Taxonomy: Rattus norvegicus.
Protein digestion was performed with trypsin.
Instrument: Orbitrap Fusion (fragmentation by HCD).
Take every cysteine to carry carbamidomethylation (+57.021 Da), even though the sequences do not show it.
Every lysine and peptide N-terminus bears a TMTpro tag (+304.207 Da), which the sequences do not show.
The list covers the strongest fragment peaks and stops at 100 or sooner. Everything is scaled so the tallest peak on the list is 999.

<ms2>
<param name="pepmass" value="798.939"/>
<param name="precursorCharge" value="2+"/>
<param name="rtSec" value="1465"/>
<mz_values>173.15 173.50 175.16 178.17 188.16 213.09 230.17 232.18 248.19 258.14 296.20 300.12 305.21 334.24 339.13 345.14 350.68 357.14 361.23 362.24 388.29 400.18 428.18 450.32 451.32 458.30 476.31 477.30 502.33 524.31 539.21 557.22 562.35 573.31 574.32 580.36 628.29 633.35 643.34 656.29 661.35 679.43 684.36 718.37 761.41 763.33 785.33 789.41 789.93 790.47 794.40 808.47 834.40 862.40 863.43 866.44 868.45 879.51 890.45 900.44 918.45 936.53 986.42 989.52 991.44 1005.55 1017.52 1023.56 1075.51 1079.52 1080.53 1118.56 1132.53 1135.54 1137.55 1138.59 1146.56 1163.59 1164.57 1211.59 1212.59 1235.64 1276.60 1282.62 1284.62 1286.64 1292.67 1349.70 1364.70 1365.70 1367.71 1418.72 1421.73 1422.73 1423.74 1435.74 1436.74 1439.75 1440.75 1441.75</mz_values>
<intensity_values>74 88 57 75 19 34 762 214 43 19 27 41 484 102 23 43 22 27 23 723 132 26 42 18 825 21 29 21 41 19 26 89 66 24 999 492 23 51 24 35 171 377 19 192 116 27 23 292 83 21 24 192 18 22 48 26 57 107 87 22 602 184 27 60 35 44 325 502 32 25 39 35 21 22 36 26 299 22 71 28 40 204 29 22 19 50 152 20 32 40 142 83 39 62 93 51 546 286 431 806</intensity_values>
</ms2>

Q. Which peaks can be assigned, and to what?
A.
213.09	int PD
300.12	int PDS
305.21	cleaved tag
334.24	a1
345.14	int SGAE
357.14	int PDSG
362.24	b1
428.18	int PDSGA
451.32	y1
557.22	int PDSGAE
562.35	y2-H2O
574.32	b3
580.36	y2
633.35	a4
643.34	b4-H2O
661.35	b4
679.43	y3
718.37	b5
761.41	a6
789.41	b6
789.93	precursor-H2O++
790.47	y4-H2O
808.47	y4
879.51	y5
890.45	a7
900.44	b7-H2O
918.45	b7
936.53	y6
989.52	a8
1005.55	y7-H2O
1017.52	b8
1023.56	y7
1118.56	a9
1138.59	y8
1146.56	b9
1235.64	y9

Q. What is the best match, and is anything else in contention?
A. GPDSGAEVEK
Probability correct: 0.99